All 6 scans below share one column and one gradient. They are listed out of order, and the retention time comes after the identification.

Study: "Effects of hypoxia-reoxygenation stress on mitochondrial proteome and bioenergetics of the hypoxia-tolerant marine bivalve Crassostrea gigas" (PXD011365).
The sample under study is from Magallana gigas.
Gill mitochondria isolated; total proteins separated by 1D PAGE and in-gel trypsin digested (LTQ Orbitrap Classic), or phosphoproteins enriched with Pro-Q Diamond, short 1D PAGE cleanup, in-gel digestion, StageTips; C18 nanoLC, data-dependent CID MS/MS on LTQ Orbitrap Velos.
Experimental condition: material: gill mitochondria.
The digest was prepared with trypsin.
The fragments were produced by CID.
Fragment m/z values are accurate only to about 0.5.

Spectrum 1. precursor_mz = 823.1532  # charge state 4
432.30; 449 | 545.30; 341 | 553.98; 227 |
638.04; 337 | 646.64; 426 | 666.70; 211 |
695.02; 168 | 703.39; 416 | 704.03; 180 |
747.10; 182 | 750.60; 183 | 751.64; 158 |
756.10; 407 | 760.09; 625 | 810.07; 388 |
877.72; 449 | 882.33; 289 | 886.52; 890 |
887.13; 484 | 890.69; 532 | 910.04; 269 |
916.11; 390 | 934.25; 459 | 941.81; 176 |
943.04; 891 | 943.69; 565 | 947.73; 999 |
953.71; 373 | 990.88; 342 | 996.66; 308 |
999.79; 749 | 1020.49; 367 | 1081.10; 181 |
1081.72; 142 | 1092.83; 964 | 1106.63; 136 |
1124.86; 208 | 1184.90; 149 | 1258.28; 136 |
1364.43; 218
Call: EADRVLDNESYLLNM[+15.9949]PHGLPSFETIEAGR 99%
Fragment assignments: 432.30 -> y4 | 545.30 -> y5 | 646.64 -> y6 | 1106.63 -> y10 | 553.98 -> y10++ | 756.10 -> y14++ | 886.52 -> y16++ | 943.04 -> y17++ | 999.79 -> y18++ | 1081.10 -> y19++ | 1124.86 -> y20++ | 703.39 -> b12++ | 760.09 -> b13++ | 890.69 -> b15++ | 1092.83 -> b19++ | 1184.90 -> b21++ | 1258.28 -> b22++ | 916.11 -> b24+++ | 953.71 -> b25+++ | 996.66 -> b26+++ | 1020.49 -> b27+++ | 747.10 -> y14-H2O++ | 1364.43 -> b24-H2O++ | 882.33 -> b23+++ or b15-NH3++
RT: 71.8 min

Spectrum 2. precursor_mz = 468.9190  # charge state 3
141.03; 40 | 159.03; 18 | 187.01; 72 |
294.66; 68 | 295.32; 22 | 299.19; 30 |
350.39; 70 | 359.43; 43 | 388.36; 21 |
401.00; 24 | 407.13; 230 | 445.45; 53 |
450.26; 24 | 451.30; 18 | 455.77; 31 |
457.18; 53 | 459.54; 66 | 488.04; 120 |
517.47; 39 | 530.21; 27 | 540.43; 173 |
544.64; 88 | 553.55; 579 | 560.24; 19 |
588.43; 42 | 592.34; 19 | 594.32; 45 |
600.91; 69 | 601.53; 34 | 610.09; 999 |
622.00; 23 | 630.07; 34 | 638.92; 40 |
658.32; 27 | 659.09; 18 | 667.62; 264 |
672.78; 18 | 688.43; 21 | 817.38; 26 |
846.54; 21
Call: ADIMKEEAEKLK 99%
Fragment assignments: 388.36 -> y3 | 517.47 -> y4 | 588.43 -> y5 | 359.43 -> y6++ | 846.54 -> y7 | 488.04 -> y8++ | 553.55 -> y9++ | 610.09 -> y10++ | 407.13 -> y10+++ | 667.62 -> y11++ | 187.01 -> b2 | 688.43 -> b6 | 817.38 -> b7 | 630.07 -> b11++ | 544.64 -> y9-H2O++ or y9-NH3++
RT: 36.1 min

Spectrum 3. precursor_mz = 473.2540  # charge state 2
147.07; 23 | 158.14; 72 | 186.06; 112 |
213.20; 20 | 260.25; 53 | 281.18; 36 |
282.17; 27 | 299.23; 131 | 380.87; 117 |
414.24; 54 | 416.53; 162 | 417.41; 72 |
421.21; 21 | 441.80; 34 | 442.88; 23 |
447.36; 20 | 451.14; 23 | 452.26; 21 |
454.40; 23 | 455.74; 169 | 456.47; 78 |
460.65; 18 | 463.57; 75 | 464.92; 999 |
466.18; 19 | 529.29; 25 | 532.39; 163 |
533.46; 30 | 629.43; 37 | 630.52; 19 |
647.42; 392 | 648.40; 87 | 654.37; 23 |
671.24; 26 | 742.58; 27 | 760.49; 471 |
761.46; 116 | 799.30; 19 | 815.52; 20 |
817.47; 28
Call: NALDDAAKK 99%
Fragment assignments: 147.07 -> y1 | 532.39 -> y5 | 647.42 -> y6 | 760.49 -> y7 | 380.87 -> y7++ | 416.53 -> y8++ | 186.06 -> b2 | 299.23 -> b3 | 414.24 -> b4 | 529.29 -> b5 | 671.24 -> b7 | 629.43 -> y6-H2O | 742.58 -> y7-H2O | 281.18 -> b3-H2O | 654.37 -> b7-NH3 | 158.14 -> a2 | 533.46 -> y5 iso1 | 630.52 -> y6-H2O iso1 | 648.40 -> y6 iso1 | 761.46 -> y7 iso1
RT: 14.7 min

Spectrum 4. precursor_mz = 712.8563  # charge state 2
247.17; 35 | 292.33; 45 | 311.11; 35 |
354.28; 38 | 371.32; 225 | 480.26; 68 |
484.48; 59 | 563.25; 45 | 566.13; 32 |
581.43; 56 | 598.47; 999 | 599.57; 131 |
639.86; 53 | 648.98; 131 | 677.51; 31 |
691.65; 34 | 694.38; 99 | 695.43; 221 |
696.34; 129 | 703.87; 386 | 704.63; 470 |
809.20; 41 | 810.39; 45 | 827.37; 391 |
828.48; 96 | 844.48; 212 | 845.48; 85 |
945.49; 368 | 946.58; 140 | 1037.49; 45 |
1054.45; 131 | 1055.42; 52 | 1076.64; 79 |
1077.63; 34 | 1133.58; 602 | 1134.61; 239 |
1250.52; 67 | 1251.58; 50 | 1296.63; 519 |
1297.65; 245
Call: KYGMTMDNLPVR 99%
Fragment assignments: 371.32 -> y3 | 484.48 -> y4 | 598.47 -> y5 | 844.48 -> y7 | 945.49 -> y8 | 1076.64 -> y9 | 1133.58 -> y10 | 1296.63 -> y11 | 648.98 -> y11++ | 292.33 -> b2 | 480.26 -> b4 | 827.37 -> b7 | 1054.45 -> b9 | 1250.52 -> b11 | 354.28 -> y3-NH3 | 695.43 -> y6-H2O | 639.86 -> y11-H2O++ | 563.25 -> b5-H2O | 694.38 -> b6-H2O | 810.39 -> b7-NH3 | 1037.49 -> b9-NH3 | 703.87 -> p-H2O++ | 599.57 -> y5 iso1 | 696.34 -> y6-H2O iso1 | 828.48 -> b7 iso1 | 845.48 -> y7 iso1 | 946.58 -> y8 iso1 | 1055.42 -> b9 iso1 | 1077.63 -> y9 iso1 | 1134.61 -> y10 iso1 | 1251.58 -> b11 iso1 | 1297.65 -> y11 iso1
RT: 44.1 min

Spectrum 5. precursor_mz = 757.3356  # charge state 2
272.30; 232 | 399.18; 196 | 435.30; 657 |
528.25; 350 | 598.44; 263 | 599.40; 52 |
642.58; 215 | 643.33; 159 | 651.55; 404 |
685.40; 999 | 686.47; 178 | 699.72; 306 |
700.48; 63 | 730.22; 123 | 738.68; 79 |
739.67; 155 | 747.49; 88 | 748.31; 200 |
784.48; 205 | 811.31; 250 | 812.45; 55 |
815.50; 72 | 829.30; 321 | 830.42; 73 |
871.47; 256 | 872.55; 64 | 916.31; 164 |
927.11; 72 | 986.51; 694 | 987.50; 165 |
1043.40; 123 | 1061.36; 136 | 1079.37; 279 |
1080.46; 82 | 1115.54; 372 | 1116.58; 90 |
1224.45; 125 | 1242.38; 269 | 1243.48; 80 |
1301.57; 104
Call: DPWEDSVSYYPR 99%
Fragment assignments: 272.30 -> y2 | 435.30 -> y3 | 598.44 -> y4 | 685.40 -> y5 | 784.48 -> y6 | 871.47 -> y7 | 986.51 -> y8 | 1115.54 -> y9 | 1301.57 -> y10 | 651.55 -> y10++ | 699.72 -> y11++ | 399.18 -> b3 | 528.25 -> b4 | 730.22 -> b6 | 829.30 -> b7 | 916.31 -> b8 | 1079.37 -> b9 | 811.31 -> b7-H2O | 1061.36 -> b9-H2O | 1224.45 -> b10-H2O | 748.31 -> p-H2O++ | 599.40 -> y4 iso1 | 686.47 -> y5 iso1 | 812.45 -> b7-H2O iso1 | 830.42 -> b7 iso1 | 872.55 -> y7 iso1 | 987.50 -> y8 iso1 | 1080.46 -> b9 iso1 | 1116.58 -> y9 iso1
RT: 58.6 min

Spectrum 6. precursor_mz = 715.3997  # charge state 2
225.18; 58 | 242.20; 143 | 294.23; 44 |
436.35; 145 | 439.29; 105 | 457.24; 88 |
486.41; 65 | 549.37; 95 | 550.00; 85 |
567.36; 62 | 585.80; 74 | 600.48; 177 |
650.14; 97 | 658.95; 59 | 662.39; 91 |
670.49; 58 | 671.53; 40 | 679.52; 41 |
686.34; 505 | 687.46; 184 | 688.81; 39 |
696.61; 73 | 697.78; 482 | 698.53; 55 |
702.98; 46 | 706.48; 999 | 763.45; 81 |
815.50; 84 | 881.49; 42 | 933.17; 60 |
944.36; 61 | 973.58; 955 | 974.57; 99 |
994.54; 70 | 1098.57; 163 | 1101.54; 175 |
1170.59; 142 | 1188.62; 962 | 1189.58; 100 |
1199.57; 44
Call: LQSQPLTLLSSDK 99%
Fragment assignments: 436.35 -> y4 | 549.37 -> y5 | 662.39 -> y6 | 763.45 -> y7 | 973.58 -> y9 | 1101.54 -> y10 | 1188.62 -> y11 | 658.95 -> y12++ | 242.20 -> b2 | 457.24 -> b4 | 881.49 -> b8 | 994.54 -> b9 | 1170.59 -> y11-H2O | 585.80 -> y11-H2O++ | 225.18 -> b2-NH3 | 439.29 -> b4-H2O | 706.48 -> p-H2O++ | 974.57 -> y9 iso1 | 1189.58 -> y11 iso1
RT: 52.9 min